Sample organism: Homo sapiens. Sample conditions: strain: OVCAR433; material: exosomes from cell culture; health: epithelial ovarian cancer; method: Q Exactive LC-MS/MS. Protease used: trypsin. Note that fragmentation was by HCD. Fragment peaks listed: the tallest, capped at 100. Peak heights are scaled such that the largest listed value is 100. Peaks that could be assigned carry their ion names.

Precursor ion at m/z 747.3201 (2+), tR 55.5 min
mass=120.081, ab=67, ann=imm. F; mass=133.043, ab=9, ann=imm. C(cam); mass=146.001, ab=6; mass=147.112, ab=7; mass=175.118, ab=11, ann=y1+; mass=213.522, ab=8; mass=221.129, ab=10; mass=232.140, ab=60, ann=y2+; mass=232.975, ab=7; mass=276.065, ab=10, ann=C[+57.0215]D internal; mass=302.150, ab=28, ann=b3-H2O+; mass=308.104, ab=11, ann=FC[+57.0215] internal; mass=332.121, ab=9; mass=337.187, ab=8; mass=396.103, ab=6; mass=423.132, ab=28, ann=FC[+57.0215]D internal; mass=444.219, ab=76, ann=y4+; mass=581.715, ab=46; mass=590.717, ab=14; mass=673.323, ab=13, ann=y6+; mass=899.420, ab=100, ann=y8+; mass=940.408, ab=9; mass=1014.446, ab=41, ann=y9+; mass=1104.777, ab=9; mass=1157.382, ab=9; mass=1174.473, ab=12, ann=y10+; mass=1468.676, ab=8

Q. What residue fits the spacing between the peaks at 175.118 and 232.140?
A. The difference is 57.022, which corresponds to glycine (G), residue mass 57.021.

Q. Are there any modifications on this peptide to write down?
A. Yes, as follows: carbamidomethylation on C4 and deamidation on N11.

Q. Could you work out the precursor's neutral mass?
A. The expression (m/z − 1.00728) × 2 evaluates to 1492.626 Da.

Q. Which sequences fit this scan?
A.
  ATFC[+57.0215]DPETQPN[+0.9840]GR | very high, 99%

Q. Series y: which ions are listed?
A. y1, y2, y4, y6, y8, y9 and y10.

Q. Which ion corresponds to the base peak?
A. The peak at m/z 899.420 belongs to y8+, i.e. the last 8 residues (PETQPNGR), charge 1+.

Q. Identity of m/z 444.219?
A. m/z: 444.219 | Ion: y4+ | Description: the last 4 residues (PNGR), charge 1+